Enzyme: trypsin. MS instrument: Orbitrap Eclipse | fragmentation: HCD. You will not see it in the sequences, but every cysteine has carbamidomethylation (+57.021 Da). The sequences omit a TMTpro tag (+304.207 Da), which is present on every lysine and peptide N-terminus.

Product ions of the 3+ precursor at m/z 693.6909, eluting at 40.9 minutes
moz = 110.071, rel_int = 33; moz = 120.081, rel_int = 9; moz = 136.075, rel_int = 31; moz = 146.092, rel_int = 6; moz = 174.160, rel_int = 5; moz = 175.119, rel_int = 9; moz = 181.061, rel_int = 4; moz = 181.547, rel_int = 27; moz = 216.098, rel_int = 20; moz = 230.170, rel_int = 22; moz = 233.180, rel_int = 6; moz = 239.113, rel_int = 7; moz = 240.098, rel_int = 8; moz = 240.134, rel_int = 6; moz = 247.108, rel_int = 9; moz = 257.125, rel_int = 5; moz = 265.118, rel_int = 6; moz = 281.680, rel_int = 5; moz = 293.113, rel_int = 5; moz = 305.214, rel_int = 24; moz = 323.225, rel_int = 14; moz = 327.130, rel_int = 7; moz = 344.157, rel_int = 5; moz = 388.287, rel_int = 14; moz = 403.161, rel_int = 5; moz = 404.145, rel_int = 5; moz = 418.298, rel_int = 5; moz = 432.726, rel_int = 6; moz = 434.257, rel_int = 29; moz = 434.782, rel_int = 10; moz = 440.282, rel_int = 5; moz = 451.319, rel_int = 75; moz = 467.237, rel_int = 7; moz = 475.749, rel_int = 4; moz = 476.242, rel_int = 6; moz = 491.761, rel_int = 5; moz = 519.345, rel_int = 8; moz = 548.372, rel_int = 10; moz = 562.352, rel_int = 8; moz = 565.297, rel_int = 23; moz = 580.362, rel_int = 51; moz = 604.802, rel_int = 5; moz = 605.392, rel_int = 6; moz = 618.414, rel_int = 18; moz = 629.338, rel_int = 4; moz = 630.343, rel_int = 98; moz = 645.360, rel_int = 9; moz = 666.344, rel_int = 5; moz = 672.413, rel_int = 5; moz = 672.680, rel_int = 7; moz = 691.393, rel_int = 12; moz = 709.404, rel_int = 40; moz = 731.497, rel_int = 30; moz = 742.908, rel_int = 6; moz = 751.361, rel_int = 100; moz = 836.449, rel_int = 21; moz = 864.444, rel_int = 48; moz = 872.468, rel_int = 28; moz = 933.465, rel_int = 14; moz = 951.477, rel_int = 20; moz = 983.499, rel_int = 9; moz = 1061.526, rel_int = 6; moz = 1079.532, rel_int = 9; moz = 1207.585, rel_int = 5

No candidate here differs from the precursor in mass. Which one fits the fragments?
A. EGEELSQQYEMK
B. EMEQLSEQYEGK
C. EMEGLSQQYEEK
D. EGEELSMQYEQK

EMEGLSQQYEEK, listed as C. b and y ions matched in the spectrum: 2 for A, 4 for B, 11 for C and 2 for D.

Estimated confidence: near certain, 99%
Peak labels:
ion	m/z
immonium Y	136.075
SQ internal	216.098
QQ internal	257.125
YE-CO internal	265.118
y2-H2O++	281.680
YE internal	293.113
intact tag	305.214
SQQ internal	344.157
b1	434.257
y1	451.319
y5-H2O++	491.761
y2-H2O	562.352
b2	565.297
y2	580.362
a3	666.344
y3-H2O	691.393
y3	709.404
b4	751.361
a5	836.449
b5	864.444
y4	872.468
b6-H2O	933.465
b6	951.477
y5-NH3	983.499
b7-H2O	1061.526
b7	1079.532
b8	1207.585